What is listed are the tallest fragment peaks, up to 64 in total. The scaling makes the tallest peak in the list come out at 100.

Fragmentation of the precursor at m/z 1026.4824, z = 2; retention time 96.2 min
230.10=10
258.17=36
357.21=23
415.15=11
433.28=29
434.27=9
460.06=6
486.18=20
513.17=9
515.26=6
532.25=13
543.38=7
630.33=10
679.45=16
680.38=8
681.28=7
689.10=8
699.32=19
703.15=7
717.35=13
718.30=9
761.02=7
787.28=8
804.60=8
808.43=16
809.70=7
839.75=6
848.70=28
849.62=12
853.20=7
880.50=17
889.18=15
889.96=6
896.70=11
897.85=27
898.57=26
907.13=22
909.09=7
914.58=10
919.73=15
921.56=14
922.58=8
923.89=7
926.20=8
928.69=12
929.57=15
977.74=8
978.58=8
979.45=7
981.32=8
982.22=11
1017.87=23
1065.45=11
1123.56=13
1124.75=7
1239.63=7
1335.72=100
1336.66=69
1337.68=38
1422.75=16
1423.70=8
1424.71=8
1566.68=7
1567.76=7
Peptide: AWVEGSSPDSDLEFVANTK
Assignment confidence: 99%
Mods: none | Molecular formula: C90H134N22O33 | Theoretical neutral mass: 2050.9484 Da | Precursor mass error: +0.9 ppm | Share of listed intensity explained: 58% | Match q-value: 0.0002 | Protein's organism: Homo sapiens | Specificity: one end was not made by the enzyme | Stretches of unproven order: A1-W2, P8-D9, S10-D11, A16-K19
Ions assigned: 230.10 a2 or y2-H2O, 258.17 b2, 357.21 b3, 433.28 y4, 434.27 y4 isotope, 486.18 b4, 532.25 y5, 543.38 b5, 630.33 b6, 679.45 y6, 680.38 y6 isotope, 699.32 b7-H2O, 717.35 b7, 808.43 y7, 848.70 y16++, 889.18 y17-H2O++, 921.56 y8, 922.58 y8 isotope, 929.57 b9, 982.22 y18-H2O++, 1123.56 y10, 1124.75 y10 isotope, 1335.72 y12, 1336.66 y12 isotope, 1422.75 y13, 1423.70 y13 isotope, 1566.68 y15, 1567.76 y15 isotope

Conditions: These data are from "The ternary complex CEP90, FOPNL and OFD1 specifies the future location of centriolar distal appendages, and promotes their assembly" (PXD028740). Taxon: Homo sapiens. The sample: strain: HEK293 Flp-In T-REx; material: centrosome-nucleus complexes; extract: streptavidin pull-down (BioID). The protease used was trypsin. MS/MS on Orbitrap Fusion, fragmentation by CID. Low-resolution MS/MS; allow 0.5 m/z on fragment masses.